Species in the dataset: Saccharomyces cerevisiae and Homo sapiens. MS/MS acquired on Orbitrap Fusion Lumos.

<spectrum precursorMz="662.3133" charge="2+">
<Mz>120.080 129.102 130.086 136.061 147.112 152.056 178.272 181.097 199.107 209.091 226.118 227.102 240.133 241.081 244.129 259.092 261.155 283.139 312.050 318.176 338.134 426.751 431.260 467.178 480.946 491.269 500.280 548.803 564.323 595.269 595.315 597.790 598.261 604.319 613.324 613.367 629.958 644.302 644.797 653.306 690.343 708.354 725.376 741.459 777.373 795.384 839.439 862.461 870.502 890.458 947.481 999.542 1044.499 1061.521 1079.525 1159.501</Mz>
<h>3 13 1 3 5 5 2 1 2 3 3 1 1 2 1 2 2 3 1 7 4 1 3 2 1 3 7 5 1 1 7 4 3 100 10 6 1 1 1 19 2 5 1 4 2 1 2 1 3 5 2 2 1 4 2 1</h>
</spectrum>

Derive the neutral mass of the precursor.
By the relation M = (m/z − 1.00728) × 2, M is 1322.612 Da.

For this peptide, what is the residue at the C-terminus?
Lysine (K).

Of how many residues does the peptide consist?
Residue count: 11.

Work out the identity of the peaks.
129.102 y(1)-H2O; 130.086 y(1)-NH3; 147.112 y(1); 199.107 a(2); 209.091 b(2)-H2O; 227.102 b(2); 244.129 y(2)-NH3; 261.155 y(2); 318.176 y(3); 338.134 b(3)-H2O; 431.260 y(4); 467.178 b(4)-H2O; 500.280 y(5)-H3PO4; 548.803 y(10)-H3PO4²⁺; 595.269 b(5)-H2O; 597.790 y(10)²⁺; 598.261 y(5); 613.324 p-H3PO4²⁺; 613.367 y(6)-H3PO4; 653.306 p-H2O²⁺; 708.354 b(6)-H2O; 741.459 y(7)-H3PO4; 795.384 b(7)-H3PO4; 839.439 y(7); 870.502 y(8)-H3PO4; 999.542 y(9)-H3PO4; 1079.525 b(10)-H3PO4; 1159.501 b(10)-H2O

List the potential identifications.
EPEEKIS(ph)IGNK, probability 0.99